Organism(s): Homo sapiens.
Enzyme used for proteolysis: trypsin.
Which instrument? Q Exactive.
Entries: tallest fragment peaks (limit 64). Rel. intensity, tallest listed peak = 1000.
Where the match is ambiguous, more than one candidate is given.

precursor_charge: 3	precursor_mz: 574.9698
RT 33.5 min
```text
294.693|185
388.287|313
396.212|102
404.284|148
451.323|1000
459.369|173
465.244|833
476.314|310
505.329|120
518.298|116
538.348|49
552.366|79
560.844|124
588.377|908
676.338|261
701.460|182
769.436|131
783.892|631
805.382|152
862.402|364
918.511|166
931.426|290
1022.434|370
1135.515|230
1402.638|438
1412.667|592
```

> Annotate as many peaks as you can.
y1 451.323
y2 588.377
b1 465.244
b6 1022.434
b5 862.402
b3 676.338
b7 1135.515
y2++ 294.693
y3 701.460
y5 918.511
b4 805.382

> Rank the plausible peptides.
(tmtpro)-C(cam)PNEGC(cam)LHK(tmtpro) (firm, 99%)